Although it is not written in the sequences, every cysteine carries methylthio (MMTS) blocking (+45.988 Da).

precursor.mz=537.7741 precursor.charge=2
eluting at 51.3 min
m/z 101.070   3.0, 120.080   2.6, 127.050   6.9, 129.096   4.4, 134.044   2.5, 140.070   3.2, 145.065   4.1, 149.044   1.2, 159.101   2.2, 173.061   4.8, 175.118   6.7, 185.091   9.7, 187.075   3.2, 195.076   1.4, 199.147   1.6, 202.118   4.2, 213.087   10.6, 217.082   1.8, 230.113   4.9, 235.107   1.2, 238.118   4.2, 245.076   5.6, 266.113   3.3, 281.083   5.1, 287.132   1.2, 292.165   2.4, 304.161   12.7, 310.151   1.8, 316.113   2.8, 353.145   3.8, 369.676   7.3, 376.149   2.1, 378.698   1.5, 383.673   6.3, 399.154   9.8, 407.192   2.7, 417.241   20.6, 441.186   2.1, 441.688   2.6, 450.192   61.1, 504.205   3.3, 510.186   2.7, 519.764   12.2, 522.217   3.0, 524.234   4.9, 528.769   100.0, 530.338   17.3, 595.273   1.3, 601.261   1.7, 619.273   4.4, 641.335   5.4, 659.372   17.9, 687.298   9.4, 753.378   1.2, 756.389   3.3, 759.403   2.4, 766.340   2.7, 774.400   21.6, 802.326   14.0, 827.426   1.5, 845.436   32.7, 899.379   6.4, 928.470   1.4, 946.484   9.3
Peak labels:
ion	m/z
a1	101.070
y1	175.118
a2	202.118
b2-NH3	213.087
internal-DE-CO	217.082
b2	230.113
internal-DE	245.076
y2-NH3	287.132
y2	304.161
internal-ADE	316.113
y6-H2O 2+	378.698
b4-NH3	399.154
y3	417.241
prec-H2O 2+	528.769
y4	530.338
y5	659.372
b7-H2O	753.378
y6-H2O	756.389
y6	774.400
y7-H2O	827.426
y7	845.436
y8-H2O	928.470
y8	946.484
Peptide call: QTADELIER - very strong
Chemical formula: C44H75N13O18 | Calculated monoisotopic mass: 1073.5353 Da | Precursor mass error: -1.5 ppm | Cleavages seen: 8 of 8

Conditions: Proteolysis was carried out with trypsin. Source instrument: LTQ Orbitrap Elite.